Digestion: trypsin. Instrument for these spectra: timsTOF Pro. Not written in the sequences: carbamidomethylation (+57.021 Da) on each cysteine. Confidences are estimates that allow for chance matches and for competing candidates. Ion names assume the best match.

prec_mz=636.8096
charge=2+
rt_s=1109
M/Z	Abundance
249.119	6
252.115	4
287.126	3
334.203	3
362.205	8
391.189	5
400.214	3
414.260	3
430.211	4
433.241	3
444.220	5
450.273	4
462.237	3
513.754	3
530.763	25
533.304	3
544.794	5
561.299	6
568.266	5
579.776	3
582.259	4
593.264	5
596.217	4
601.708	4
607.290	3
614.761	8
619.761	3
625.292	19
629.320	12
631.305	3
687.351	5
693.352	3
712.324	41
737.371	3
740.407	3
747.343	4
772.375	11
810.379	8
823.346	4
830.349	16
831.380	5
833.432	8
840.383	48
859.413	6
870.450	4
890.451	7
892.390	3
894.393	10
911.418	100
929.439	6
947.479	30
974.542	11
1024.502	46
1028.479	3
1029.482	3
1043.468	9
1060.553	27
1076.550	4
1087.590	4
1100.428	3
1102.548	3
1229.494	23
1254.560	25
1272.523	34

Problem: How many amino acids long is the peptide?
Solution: Its length is 11 residues.

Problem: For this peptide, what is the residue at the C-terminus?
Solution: Arginine (R)

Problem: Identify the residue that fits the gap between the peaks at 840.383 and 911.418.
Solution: A difference of 71.035 is observed; it matches alanine (A), residue mass 71.037.

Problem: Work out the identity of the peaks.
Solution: 391.189 [y3] | 625.292 [y5] | 712.324 [y6] | 840.383 [y7] | 911.418 [y8] | 1024.502 [y9] | 249.119 [b2] | 362.205 [b3] | 433.241 [b4] | 561.299 [b5] | 607.290 [y5-H2O] | 823.346 [y7-NH3] | 894.393 [y8-NH3] | 631.305 [b6-NH3] | 533.304 [a5] | 400.214 [int(IAQS)]

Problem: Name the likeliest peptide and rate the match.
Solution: TFIAQSAYESR
Posterior probability: 99%
Lower-ranked matches: -

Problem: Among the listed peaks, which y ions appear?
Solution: y3, y5, y6, y7, y8 and y9.